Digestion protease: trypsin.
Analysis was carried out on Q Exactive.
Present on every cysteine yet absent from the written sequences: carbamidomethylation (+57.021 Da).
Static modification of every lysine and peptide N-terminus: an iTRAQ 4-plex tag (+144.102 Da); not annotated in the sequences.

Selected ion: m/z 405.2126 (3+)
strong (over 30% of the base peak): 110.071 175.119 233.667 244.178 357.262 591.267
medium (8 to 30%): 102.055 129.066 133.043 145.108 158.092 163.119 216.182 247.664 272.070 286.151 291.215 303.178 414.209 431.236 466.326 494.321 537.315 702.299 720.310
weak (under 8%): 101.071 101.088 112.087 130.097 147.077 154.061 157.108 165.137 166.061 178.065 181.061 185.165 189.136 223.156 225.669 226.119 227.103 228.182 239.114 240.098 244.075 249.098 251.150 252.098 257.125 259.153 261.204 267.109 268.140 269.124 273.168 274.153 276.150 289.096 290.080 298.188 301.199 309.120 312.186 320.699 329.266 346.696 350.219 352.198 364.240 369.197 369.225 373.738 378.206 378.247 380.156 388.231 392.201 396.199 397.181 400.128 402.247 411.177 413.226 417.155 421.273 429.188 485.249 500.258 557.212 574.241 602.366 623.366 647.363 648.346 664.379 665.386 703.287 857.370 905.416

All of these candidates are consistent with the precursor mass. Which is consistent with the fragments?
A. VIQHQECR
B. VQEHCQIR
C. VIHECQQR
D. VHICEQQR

C
The matched b and y ions number 5 for A, 2 for B, 14 for C and 8 for D.

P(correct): 99%
Explained peaks: immonium H 110.071; b1 244.178; y1 175.119; y4 591.267; b2 357.262; whole tag 145.108; y5 720.310; b3^2 247.664; immonium E 102.055; y3 431.236; y3-NH3 414.209; y2-NH3 286.151; y2 303.178; a1 216.182; a3 466.326; y1-NH3 158.092; immonium C(cam) 133.043; b3 494.321; internal-EC-H2O 272.070; y5-H2O 702.299; y4-NH3 574.241; internal-CQ 289.096; b4^2 312.186; internal-HE-CO 239.114; y6^2 429.188; immonium R-NH3 112.087; internal-IH-CO 223.156; b5^2 392.201; a2 329.266; immonium Q 101.071; y5-NH3 703.287; internal-HE 267.109; y6 857.370; internal-IH 251.150; b4 623.366; y3-H2O 413.226; internal-HE-H2O 249.098; internal-EC 290.080; internal-CQQ 417.155; internal-QQ 257.125; y1-H2O 157.108